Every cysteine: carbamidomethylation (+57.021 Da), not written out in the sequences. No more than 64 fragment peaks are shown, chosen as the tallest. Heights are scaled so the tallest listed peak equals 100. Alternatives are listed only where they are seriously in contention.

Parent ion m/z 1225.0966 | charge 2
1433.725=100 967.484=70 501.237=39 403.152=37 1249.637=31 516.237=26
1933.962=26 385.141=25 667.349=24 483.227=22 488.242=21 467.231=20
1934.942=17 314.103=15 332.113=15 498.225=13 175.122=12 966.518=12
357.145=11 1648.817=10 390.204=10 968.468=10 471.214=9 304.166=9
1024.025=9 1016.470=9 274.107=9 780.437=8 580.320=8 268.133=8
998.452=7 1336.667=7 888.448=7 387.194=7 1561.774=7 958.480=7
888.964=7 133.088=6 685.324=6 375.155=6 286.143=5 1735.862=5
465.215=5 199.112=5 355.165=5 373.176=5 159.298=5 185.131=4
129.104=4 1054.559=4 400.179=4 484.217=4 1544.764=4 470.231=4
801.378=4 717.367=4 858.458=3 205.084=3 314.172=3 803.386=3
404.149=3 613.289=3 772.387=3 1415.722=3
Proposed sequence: ESDALPTSSQPSPGEWLSLYER
Certainty: 0.99
Chemical formula: C107H161N27O39 | Matched intensity: 80% | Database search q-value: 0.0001 | Residues whose order the peaks leave open: E1-D3, P13-E15
What each peak is: 175.122 y1, 185.131 internal AL, 199.112 internal PT, 268.133 internal PTS-H2O, 274.107 internal SDA, 286.143 internal PTS, 304.166 y2, 314.103 b3-H2O, 332.113 b3, 373.176 internal PTSS, 375.155 a4, 385.141 b4-H2O, 387.194 internal SDAL, 403.152 b4, 467.231 y3, 488.242 a5, 498.225 b5-H2O, 501.237 internal PTSSQ, 516.237 b5, 580.320 y4, 613.289 b6, 667.349 y5, 717.367 y12^2, 772.387 y13-H2O^2, 780.437 y6, 801.378 b8, 958.480 y17-H2O^2, 966.518 y7, 967.484 y17^2, 998.452 b10-H2O, 1016.470 b10, 1024.025 y18^2, 1249.637 y10, 1336.667 y11, 1415.722 y12-H2O, 1433.725 y12, 1544.764 y13-NH3, 1561.774 y13, 1648.817 y14, 1735.862 y15, 1933.962 y17

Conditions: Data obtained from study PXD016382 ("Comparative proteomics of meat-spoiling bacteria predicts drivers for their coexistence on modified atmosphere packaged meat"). Recorded for this sample: material: bacterial cells; medium: meat simulation medium; time: exponential growth phase. Digestion protease: trypsin. Instrument: Q Exactive HF-X, HCD.